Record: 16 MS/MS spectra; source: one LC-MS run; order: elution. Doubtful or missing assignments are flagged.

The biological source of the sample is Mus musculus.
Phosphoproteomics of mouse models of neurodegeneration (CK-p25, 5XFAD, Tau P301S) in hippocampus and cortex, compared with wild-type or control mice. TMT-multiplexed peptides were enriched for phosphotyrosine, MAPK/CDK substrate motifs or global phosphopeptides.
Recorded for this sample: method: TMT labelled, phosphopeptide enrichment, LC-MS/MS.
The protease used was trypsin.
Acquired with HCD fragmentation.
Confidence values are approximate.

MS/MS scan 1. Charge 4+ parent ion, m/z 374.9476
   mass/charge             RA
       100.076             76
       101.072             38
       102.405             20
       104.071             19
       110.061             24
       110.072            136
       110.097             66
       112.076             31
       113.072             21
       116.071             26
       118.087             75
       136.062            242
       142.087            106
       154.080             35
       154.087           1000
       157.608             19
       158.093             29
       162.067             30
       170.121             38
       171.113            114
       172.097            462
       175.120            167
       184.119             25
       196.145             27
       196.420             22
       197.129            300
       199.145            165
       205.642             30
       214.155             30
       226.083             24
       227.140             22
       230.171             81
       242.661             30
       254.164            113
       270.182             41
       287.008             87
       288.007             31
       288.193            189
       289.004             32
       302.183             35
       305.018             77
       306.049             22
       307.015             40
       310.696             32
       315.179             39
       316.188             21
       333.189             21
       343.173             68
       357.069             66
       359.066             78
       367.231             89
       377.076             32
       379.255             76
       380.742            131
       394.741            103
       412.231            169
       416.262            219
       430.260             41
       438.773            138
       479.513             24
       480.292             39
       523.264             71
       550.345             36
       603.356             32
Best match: (tmt)-HPRPAAQPS(ph)AR, 99%
Mods: a TMT 6/10/11-plex tag on the N-terminus and phosphorylation on S9 | Theoretical neutral mass: 1495.7612 Da | Species: Mus musculus | Measured neutral mass: 1495.761 Da
Assigned peaks:
101.072,imm(Q)
110.072,imm(H)
158.093,y(1)-17
175.120,y(1)
184.119,b(1)^2
230.171,intact tag
302.183,b(3)-17^2
310.696,b(3)^2
315.179,y(3)-98
367.231,b(1)
394.741,b(5)^2
412.231,y(4)-98
430.260,b(6)^2
603.356,b(3)-17

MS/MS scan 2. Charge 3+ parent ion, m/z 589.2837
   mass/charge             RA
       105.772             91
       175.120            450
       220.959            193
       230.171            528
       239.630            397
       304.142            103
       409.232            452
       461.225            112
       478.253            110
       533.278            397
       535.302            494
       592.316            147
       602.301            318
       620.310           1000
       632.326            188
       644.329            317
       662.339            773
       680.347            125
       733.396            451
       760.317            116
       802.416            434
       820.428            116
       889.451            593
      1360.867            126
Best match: (tmt)-SSESLSSVPSS(ph)PHR, 95%
Mods: a TMT 6/10/11-plex tag on the N-terminus and phosphorylation on S11 | Theoretical neutral mass: 1764.8246 Da | Species: Mus musculus | Measured neutral mass: 1764.829 Da
Assigned peaks:
175.120,y(1)
230.171,intact tag
239.630,y(4)-98^2
409.232,y(3)
478.253,y(4)-98
533.278,b(3)
592.316,a(4)
602.301,b(4)-18
620.310,b(4)
662.339,y(6)-98
733.396,b(5)
760.317,y(6)
802.416,b(6)-18
820.428,b(6)
889.451,b(7)-18

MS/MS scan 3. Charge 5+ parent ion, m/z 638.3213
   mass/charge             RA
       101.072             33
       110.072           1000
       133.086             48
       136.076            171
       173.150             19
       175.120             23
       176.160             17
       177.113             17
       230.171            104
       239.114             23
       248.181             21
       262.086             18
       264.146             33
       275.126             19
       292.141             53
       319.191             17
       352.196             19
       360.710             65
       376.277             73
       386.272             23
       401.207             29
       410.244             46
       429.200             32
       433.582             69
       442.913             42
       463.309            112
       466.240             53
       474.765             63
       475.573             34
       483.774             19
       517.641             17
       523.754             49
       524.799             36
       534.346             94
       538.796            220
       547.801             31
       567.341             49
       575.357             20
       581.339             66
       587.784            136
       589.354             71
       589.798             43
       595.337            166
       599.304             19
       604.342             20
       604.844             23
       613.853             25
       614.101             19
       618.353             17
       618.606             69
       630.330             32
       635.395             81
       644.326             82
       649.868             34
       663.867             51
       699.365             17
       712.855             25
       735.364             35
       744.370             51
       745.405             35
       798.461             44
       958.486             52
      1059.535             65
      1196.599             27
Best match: (tmt)-RHNT(ph)VEQLHYIPGHHTC(cam)YTASK(tmt), 99%
Mods: a TMT 6/10/11-plex tag on the N-terminus, phosphorylation on T4, carbamidomethylation on C17 and a TMT 6/10/11-plex tag on K22 | Theoretical neutral mass: 3186.5588 Da | Species: Mus musculus | Measured neutral mass: 3186.570 Da
Assigned peaks:
101.072,imm(Q)
110.072,imm(H)
136.076,imm(Y)
230.171,intact tag
239.114,int HT
262.086,int TC(cam)
275.126,int HH
292.141,int PGH
319.191,b(3)^2
360.710,b(4)-98^2
376.277,y(1)
386.272,b(1)
410.244,b(5)-98^2
429.200,int PGHH
463.309,y(2)
474.765,b(6)-98^2
475.573,b(9)^3
523.754,b(6)^2
534.346,y(3)
538.796,b(7)-98^2
587.784,b(7)^2
589.798,y(8)-18^2
595.337,b(8)-98^2
635.395,y(4)
644.326,b(8)^2
663.867,b(9)-98^2
712.855,b(9)^2
735.364,y(11)-18^2
744.370,y(11)^2
745.405,b(10)-98^2
798.461,y(5)
958.486,y(6)
1059.535,y(7)
1196.599,y(8)

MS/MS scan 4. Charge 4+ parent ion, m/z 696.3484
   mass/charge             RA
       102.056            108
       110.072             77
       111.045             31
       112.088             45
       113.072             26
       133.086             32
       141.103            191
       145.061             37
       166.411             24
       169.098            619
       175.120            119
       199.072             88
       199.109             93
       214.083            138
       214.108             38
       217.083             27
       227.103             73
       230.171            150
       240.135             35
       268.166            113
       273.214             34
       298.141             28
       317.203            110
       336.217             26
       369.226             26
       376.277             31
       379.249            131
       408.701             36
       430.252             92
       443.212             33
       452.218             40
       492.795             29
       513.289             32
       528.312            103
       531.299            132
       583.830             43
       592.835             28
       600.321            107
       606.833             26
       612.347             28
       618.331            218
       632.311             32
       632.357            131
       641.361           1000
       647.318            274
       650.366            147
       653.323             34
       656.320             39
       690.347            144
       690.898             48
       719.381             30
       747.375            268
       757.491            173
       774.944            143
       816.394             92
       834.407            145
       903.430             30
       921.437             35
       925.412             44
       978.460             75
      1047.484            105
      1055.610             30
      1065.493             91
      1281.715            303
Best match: (tmt)-AETSESSGSAPAVPEASAS(ph)PK(tmt)QR, 80%; else (tmt)-AETSESSGSAPAVPEAS(ph)ASPK(tmt)QR, 15%
Species: Mus musculus | Measured neutral mass: 2781.364 Da
Assigned peaks (top candidate):
102.056,imm(E)
112.088,imm(R-17)
141.103,int AP-28
145.061,int SG
169.098,int AP
175.120,y(1)
199.072,int SE-18
199.109,int PE-28
217.083,int SE
227.103,int PE
230.171,intact tag
240.135,int APA
268.166,int PAV
273.214,a(1)
298.141,int PEA
379.249,y(4)^2
430.252,b(2)
492.795,y(7)-98^2
513.289,b(3)-18
528.312,y(8)-98^2
531.299,b(3)
592.835,y(9)-98^2
600.321,b(4)-18
618.331,b(4)
641.361,y(10)-98^2
690.347,y(10)^2
690.898,y(11)-98^2
719.381,a(5)
747.375,b(5)
757.491,y(4)
774.944,y(13)-98^2
816.394,b(6)-18
834.407,b(6)
903.430,b(7)-18
921.437,b(7)
978.460,b(8)
1047.484,b(9)-18
1055.610,y(8)-98
1065.493,b(9)
1281.715,y(10)-98

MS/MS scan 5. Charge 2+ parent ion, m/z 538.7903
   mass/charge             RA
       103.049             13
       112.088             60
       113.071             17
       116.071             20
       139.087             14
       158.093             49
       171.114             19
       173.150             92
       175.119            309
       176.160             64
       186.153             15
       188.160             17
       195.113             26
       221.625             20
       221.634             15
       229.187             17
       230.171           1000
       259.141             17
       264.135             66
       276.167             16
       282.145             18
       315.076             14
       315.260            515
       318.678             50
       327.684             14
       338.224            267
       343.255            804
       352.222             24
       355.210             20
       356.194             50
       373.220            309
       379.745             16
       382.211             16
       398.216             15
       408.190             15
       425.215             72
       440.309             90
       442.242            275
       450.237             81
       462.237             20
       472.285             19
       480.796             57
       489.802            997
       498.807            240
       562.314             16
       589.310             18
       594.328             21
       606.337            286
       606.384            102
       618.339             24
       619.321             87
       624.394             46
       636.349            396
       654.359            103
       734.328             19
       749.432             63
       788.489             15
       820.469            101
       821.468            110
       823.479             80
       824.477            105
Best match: (tmt)-LPPS(ph)PTR, 99%
Mods: a TMT 6/10/11-plex tag on the N-terminus and phosphorylation on S4 | Theoretical neutral mass: 1075.5630 Da | Species: Mus musculus | Measured neutral mass: 1075.566 Da
Assigned peaks:
112.088,imm(R-17)
158.093,y(1)-17
175.119,y(1)
195.113,int PP
221.625,y(4)-98^2
230.171,intact tag
259.141,y(2)-17
276.167,y(2)
315.260,a(1)
318.678,y(6)-98^2
343.255,b(1)
355.210,y(3)-18
356.194,y(3)-17
373.220,y(3)
440.309,b(2)
442.242,y(4)-98
489.802,parent-98^2
606.384,b(4)-98
636.349,y(6)-98
734.328,y(6)

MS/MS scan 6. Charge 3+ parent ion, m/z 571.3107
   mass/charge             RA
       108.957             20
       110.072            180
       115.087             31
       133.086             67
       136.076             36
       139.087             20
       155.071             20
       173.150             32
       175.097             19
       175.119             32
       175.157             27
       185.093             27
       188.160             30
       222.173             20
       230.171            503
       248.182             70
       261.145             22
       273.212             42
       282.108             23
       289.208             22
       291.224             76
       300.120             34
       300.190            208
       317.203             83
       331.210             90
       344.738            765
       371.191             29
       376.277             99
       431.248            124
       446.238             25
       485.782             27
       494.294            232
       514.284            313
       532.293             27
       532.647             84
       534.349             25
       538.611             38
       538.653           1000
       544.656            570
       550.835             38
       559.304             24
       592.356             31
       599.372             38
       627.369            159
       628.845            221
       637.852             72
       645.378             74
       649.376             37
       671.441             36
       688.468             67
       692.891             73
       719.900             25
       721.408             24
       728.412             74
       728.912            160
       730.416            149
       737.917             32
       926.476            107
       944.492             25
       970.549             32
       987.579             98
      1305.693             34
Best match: (tmt)-SNT(ph)LPSDVGRK(tmt), 99%
Mods: a TMT 6/10/11-plex tag on the N-terminus, phosphorylation on T3 and a TMT 6/10/11-plex tag on K11 | Theoretical neutral mass: 1710.9071 Da | Species: Mus musculus | Measured neutral mass: 1710.910 Da
Assigned peaks:
185.093,int PS
230.171,intact tag
282.108,int PSD-18
289.208,a(1)
300.120,int PSD
317.203,b(1)
344.738,y(4)^2
376.277,y(1)
431.248,b(2)
485.782,y(7)-17^2
494.294,y(7)^2
514.284,b(3)-98
538.653,parent-98^3
550.835,y(8)^2
592.356,y(9)-98^2
627.369,b(4)-98
649.376,y(10)-98^2
671.441,y(4)-17
688.468,y(4)
926.476,b(7)-98
970.549,y(7)-17
987.579,y(7)

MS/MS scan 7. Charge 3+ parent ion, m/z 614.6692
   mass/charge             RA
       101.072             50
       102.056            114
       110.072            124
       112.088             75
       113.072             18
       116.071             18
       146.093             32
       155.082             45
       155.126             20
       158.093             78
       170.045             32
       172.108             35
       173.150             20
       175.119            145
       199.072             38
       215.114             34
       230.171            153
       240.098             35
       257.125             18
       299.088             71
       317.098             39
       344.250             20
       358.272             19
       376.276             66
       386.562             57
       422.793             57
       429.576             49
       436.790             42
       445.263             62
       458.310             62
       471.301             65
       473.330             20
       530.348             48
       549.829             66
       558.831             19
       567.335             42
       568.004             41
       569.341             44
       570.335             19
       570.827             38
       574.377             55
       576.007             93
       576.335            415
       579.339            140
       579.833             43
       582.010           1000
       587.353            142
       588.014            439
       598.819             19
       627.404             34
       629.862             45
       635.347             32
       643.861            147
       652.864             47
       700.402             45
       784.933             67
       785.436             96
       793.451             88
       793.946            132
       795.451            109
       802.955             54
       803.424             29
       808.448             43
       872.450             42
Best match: (tmt)-RK(tmt)ES(ph)TDEILGR, 98%
Mods: a TMT 6/10/11-plex tag on the N-terminus, a TMT 6/10/11-plex tag on K2 and phosphorylation on S4 | Theoretical neutral mass: 1840.9814 Da | Species: Mus musculus | Measured neutral mass: 1840.986 Da
Assigned peaks:
102.056,imm(E)
112.088,imm(R-17)
158.093,y(1)-17
175.119,y(1)
215.114,y(2)-17
230.171,intact tag
436.790,b(3)^2
458.310,y(4)
471.301,b(4)-98^2
569.341,y(5)-18
579.339,b(6)-98^2
582.010,parent-98^3
587.353,y(5)
643.861,b(7)-98^2
700.402,b(8)-98^2
803.424,y(7)
872.450,y(8)-98

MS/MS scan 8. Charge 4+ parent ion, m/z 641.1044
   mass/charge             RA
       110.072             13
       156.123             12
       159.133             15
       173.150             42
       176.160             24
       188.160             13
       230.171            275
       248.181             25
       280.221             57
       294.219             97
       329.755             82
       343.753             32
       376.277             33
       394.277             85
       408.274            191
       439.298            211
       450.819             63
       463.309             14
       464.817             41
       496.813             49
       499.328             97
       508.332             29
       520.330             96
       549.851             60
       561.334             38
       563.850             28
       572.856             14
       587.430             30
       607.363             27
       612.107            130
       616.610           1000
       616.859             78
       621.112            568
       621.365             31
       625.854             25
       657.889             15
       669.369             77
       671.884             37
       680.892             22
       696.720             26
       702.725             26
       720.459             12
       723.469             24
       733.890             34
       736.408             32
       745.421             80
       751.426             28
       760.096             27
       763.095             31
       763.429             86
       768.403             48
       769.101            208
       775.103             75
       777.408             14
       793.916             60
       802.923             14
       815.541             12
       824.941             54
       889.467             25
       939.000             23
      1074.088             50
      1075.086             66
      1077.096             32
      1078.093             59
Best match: (tmt)-K(tmt)VELS(ph)ESEEDK(tmt)GSK(tmt), 95%
Mods: a TMT 6/10/11-plex tag on the N-terminus, a TMT 6/10/11-plex tag on K1, phosphorylation on S5, a TMT 6/10/11-plex tag on K11 and a TMT 6/10/11-plex tag on K14 | Theoretical neutral mass: 2560.3809 Da | Species: Mus musculus | Measured neutral mass: 2560.388 Da
Assigned peaks:
230.171,intact tag
294.219,b(1)^2
343.753,b(2)^2
376.277,y(1)
408.274,b(3)^2
439.298,y(4)^2
463.309,y(2)
464.817,b(4)^2
496.813,y(5)^2
499.328,b(5)-98^2
520.330,y(3)
561.334,y(6)^2
563.850,b(6)-98^2
587.430,b(1)
607.363,b(7)-98^2
616.610,parent-98^4
616.859,parent-98^4 M+1
625.854,y(7)^2
669.369,y(8)^2
671.884,b(8)-98^2
733.890,y(9)^2
736.408,b(9)-98^2
768.403,y(10)-98^2
793.916,b(10)-98^2
815.541,b(3)
824.941,y(11)-98^2
889.467,y(12)-98^2
939.000,y(13)-98^2

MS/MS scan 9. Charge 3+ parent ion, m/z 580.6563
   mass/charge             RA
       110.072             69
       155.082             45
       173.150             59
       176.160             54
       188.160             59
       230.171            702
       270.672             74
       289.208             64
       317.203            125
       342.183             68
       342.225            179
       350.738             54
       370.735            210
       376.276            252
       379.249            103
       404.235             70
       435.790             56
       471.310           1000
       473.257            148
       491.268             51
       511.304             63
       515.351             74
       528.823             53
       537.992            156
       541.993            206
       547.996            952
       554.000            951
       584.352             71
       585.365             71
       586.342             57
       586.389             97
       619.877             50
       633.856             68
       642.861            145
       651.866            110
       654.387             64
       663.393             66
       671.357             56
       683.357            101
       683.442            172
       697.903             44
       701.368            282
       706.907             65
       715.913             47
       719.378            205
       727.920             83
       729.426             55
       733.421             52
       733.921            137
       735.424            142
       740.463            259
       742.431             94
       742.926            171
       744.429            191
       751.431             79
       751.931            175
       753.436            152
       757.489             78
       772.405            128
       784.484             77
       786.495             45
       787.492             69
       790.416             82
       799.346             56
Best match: (tmt)-SSS(ph)LDALGPARK(tmt), 98%
Mods: a TMT 6/10/11-plex tag on the N-terminus, phosphorylation on S3 and a TMT 6/10/11-plex tag on K12 | Theoretical neutral mass: 1738.9384 Da | Species: Mus musculus | Measured neutral mass: 1738.947 Da
Assigned peaks:
155.082,int GP
230.171,intact tag
289.208,a(1)
317.203,b(1)
342.225,y(4)-17^2
350.738,y(4)^2
370.735,y(5)-17^2
376.276,y(1)
379.249,y(5)^2
404.235,b(2)
435.790,y(6)^2
471.310,y(7)^2
473.257,b(3)-98
515.351,y(2)-17
528.823,y(8)^2
547.996,parent-98^3
585.365,y(9)^2
586.342,b(4)-98
586.389,y(3)-17
619.877,y(10)-98^2
633.856,b(11)-98^2
663.393,y(11)-98^2
683.442,y(4)-17
701.368,b(5)-98
740.463,y(5)-17
757.489,y(5)
772.405,b(6)-98
799.346,b(5)

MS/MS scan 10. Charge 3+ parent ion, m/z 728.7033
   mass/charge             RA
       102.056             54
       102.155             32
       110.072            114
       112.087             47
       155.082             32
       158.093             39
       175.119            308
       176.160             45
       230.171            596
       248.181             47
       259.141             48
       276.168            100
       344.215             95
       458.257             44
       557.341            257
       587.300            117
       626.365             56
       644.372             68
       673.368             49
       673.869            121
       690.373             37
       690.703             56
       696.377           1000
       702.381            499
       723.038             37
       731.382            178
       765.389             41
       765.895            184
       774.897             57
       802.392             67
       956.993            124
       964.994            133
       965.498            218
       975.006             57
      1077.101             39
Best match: (tmt)-NNESQWK(tmt)DS(ph)PLATR, 98%
Mods: a TMT 6/10/11-plex tag on the N-terminus, a TMT 6/10/11-plex tag on K7 and phosphorylation on S9 | Theoretical neutral mass: 2183.0778 Da | Measured neutral mass: 2183.088 Da
Assigned peaks:
102.056,imm(E)
112.087,imm(R-17)
158.093,y(1)-17
175.119,y(1)
230.171,intact tag
259.141,y(2)-17
276.168,y(2)
344.215,b(1)
458.257,b(2)
557.341,y(5)
587.300,b(3)
626.365,y(6)-98
673.368,b(7)^2
765.389,b(9)-98^2
802.392,b(5)

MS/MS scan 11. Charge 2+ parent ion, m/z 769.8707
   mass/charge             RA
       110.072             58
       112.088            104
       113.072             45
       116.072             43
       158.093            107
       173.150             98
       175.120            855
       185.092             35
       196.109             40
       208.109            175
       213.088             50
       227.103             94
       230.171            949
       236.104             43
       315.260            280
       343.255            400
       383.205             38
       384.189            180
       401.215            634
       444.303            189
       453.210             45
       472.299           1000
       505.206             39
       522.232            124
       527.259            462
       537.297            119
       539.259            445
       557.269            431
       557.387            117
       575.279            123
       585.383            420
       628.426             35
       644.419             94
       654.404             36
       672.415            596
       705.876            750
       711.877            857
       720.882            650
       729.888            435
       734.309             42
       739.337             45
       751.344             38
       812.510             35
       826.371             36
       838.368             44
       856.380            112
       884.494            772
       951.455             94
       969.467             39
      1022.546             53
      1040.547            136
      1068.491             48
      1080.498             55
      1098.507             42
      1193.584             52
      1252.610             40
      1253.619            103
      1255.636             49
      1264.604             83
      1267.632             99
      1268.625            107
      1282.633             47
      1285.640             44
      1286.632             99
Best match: (tmt)-LEISPDSS(ph)PER, 95%
Mods: a TMT 6/10/11-plex tag on the N-terminus and phosphorylation on S8 | Theoretical neutral mass: 1537.7228 Da | Species: Mus musculus | Measured neutral mass: 1537.727 Da
Assigned peaks:
112.088,imm(R-17)
158.093,y(1)-17
175.120,y(1)
185.092,int SP
213.088,int PD
227.103,int PE
230.171,intact tag
315.260,a(1)
343.255,b(1)
383.205,y(3)-18
384.189,y(3)-17
401.215,y(3)
444.303,a(2)
472.299,b(2)
557.269,y(5)-98
557.387,a(3)
585.383,b(3)
644.419,a(4)
654.404,b(4)-18
672.415,b(4)
720.882,parent-98^2
856.380,y(8)-98
884.494,b(6)
969.467,y(9)-98
1040.547,b(8)-98
1098.507,y(10)-98

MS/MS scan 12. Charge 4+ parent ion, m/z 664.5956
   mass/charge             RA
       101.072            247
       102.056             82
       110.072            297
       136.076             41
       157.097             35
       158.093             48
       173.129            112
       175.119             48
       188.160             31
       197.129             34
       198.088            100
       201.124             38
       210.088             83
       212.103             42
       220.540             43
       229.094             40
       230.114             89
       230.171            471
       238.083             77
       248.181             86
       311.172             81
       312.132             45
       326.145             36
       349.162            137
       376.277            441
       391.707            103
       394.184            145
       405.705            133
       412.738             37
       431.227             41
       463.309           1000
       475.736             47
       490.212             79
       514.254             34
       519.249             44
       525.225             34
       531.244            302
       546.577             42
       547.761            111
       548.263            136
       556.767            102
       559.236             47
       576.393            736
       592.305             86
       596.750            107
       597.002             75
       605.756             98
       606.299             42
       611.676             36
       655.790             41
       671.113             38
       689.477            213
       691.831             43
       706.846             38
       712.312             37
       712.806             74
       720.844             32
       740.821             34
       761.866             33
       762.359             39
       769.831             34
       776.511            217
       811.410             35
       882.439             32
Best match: (tmt)-C(cam)EIC(cam)GK(tmt)AFDY(ph)PSLLSK(tmt), 80%; else (tmt)-C(cam)EIC(cam)GK(tmt)AFDYPS(ph)LLSK(tmt), 10%
Measured neutral mass: 2654.353 Da
Assigned peaks (top candidate):
102.056,imm(E)
136.076,imm(Y)
230.171,intact tag
376.277,y(1)
463.309,y(2)
519.249,b(2)
576.393,y(3)
689.477,y(4)
776.511,y(5)

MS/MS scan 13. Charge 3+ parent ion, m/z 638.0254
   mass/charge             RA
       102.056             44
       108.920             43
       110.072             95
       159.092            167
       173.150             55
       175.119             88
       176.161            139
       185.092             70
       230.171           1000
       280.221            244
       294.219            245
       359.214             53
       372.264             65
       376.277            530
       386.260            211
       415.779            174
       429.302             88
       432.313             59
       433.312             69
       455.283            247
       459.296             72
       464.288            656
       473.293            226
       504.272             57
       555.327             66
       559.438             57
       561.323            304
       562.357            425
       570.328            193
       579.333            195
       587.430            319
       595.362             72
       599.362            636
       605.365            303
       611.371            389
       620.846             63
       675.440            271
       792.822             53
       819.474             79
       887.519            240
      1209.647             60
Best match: (tmt)-K(tmt)PSSS(ph)PDLWK(tmt), 85%; else (tmt)-K(tmt)PSS(ph)SPDLWK(tmt), 10%
Mods: a TMT 6/10/11-plex tag on the N-terminus, a TMT 6/10/11-plex tag on K1, phosphorylation on S5 and a TMT 6/10/11-plex tag on K10 | Theoretical neutral mass: 1911.0476 Da | Species: Mus musculus | Measured neutral mass: 1911.054 Da
Assigned peaks (top candidate):
159.092,imm(W)
185.092,int PS
230.171,intact tag
294.219,b(1)^2
376.277,y(1)
386.260,b(3)^2
464.288,b(5)-98^2
504.272,b(5)-18^2
559.438,a(1)
562.357,y(2)
570.328,b(7)-98^2
587.430,b(1)
605.365,parent-98^3
675.440,y(3)
887.519,y(5)

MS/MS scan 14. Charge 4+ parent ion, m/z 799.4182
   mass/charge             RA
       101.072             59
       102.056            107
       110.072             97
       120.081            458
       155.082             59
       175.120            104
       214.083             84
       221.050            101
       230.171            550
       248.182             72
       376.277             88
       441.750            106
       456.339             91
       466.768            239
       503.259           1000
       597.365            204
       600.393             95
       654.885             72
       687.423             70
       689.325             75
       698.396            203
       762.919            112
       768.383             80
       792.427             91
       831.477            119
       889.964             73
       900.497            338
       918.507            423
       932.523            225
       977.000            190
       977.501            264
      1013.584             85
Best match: (tmt)-IISGSSGSLLSSGS(ph)QESDSSQSAK(tmt)K(tmt), 50%; else (tmt)-IISGSSGSLLS(ph)SGSQESDSSQSAK(tmt)K(tmt), 20%; else (tmt)-IISGSSGSLLSS(ph)GSQESDSSQSAK(tmt)K(tmt), 20%
Species: Mus musculus | Measured neutral mass: 3193.644 Da
Assigned peaks (top candidate):
101.072,imm(Q)
102.056,imm(E)
230.171,intact tag
376.277,y(1)
456.339,b(2)
597.365,y(7)^2
600.393,b(4)
654.885,y(8)^2
687.423,b(5)
698.396,y(9)^2
762.919,y(10)^2
831.477,b(7)
889.964,y(13)-98^2
900.497,b(8)-18
918.507,b(8)
977.000,y(15)-98^2
977.501,y(15)-98^2 M+1
1013.584,b(9)-18

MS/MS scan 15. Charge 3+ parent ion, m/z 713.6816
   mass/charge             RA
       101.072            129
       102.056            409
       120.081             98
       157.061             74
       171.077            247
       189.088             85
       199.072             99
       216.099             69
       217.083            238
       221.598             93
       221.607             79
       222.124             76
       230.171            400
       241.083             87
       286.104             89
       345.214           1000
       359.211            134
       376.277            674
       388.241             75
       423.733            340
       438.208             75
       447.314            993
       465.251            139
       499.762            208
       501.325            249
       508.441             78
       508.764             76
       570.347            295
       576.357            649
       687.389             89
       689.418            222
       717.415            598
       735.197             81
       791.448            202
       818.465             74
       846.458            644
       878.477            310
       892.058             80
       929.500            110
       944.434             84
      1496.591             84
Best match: (tmt)-ASLS(ph)FETSESSQEAK(tmt), 99%
Mods: a TMT 6/10/11-plex tag on the N-terminus, phosphorylation on S4 and a TMT 6/10/11-plex tag on K15 | Theoretical neutral mass: 2138.0186 Da | Species: Mus musculus | Measured neutral mass: 2138.023 Da
Assigned peaks:
101.072,imm(Q)
102.056,imm(E)
120.081,imm(F)
171.077,int TS-18
189.088,int TS
199.072,int SE-18
216.099,int SQ
217.083,int SE
230.171,intact tag
376.277,y(1)
388.241,b(2)
447.314,y(2)
501.325,b(3)
570.347,b(4)-98
576.357,y(3)
687.389,y(4)-17
717.415,b(5)-98
791.448,y(5)
846.458,b(6)-98
878.477,y(6)
944.434,b(6)

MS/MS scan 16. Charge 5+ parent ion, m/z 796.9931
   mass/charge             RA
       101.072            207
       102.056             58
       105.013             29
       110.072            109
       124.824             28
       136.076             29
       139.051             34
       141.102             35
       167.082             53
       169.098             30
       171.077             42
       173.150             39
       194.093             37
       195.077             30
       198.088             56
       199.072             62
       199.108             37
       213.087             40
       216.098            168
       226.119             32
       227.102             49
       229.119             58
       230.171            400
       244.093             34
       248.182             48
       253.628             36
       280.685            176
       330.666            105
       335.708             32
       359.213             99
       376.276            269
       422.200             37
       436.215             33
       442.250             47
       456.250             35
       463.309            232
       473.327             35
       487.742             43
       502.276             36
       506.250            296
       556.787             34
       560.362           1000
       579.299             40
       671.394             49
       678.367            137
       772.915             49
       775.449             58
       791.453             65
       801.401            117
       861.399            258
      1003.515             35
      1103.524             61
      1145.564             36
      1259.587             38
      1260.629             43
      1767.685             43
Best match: (tmt)-EM(ox)PGSNIESS(ph)PEVEERPAVLSALDQSQSQPSK(tmt), 50%; else (tmt)-EM(ox)PGSNIES(ph)SPEVEERPAVLSALDQSQSQPSK(tmt), 15%; else (tmt)-EM(ox)PGSNIESSPEVEERPAVLSALDQS(ph)QSQPSK(tmt), 15%; else (tmt)-EM(ox)PGSNIESSPEVEERPAVLS(ph)ALDQSQSQPSK(tmt), 10%
Species: Mus musculus | Measured neutral mass: 3979.929 Da
Assigned peaks (top candidate):
101.072,imm(Q)
102.056,imm(E)
141.102,int PA-28
169.098,int PA
198.088,int QS-18
199.108,int PE-28
216.098,int QS
226.119,int QP
227.102,int PE
229.119,int EV
230.171,intact tag
244.093,int DQ
280.685,y(3)^2
335.708,y(4)-18^2
359.213,b(1)
376.276,y(1)
442.250,b(2)-64
463.309,y(2)
506.250,b(2)
560.362,y(3)
671.394,y(4)-17
775.449,y(5)
861.399,b(6)
1103.524,b(8)
1259.587,b(10)-98